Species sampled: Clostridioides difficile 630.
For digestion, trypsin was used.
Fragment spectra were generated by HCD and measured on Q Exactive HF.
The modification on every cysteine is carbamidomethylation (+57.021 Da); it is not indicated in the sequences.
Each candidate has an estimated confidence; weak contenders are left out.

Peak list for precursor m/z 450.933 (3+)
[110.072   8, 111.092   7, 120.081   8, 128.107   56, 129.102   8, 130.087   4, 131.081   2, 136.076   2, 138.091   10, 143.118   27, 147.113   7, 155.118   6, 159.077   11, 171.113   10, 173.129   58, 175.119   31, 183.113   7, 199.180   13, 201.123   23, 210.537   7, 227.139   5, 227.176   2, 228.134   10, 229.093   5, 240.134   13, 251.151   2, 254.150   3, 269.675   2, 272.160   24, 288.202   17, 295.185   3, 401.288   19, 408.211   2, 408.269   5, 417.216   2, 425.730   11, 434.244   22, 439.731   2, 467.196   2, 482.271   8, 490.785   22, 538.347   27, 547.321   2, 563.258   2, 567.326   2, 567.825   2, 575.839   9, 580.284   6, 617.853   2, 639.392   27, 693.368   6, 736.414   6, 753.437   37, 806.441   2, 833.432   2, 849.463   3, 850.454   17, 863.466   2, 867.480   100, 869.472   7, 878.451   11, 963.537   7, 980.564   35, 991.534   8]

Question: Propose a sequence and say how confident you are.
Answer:
1. VTGLINNTHLIR (very strong, 99%)

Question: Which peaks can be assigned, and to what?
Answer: 867.48 [y7] | 173.13 [a2] | 753.44 [y6] | 980.56 [y8] | 175.12 [y1] | 538.35 [y4] | 143.12 [internal-GL-CO] | 639.39 [y5] | 272.16 [internal-TGL] | 201.12 [b2] | 434.24 [y7++] | 490.79 [y8++] | 401.29 [y3] | 288.20 [y2] | 850.45 [y7-NH3] | 199.18 [internal-LI-CO] | 240.13 [b3-H2O] | 425.73 [y7-NH3++] | 159.08 [internal-TG] | 171.11 [internal-GL] | 228.13 [internal-IN] | 575.84 [y10++] | 482.27 [y8-NH3++] | 110.07 [immonium H] | 183.11 [b2-H2O] | 963.54 [y8-NH3] | 736.41 [y6-NH3] | 229.09 [internal-NN] | 254.15 [internal-TGL-H2O] | 849.46 [y7-H2O] | 131.08 [internal-TG-CO] | 567.83 [y10-NH3++ isotope] | 227.18 [internal-LI] | 269.68 [y4++] | 251.15 [internal-HL] | 617.85 [y11-NH3++] | 567.33 [y10-NH3++]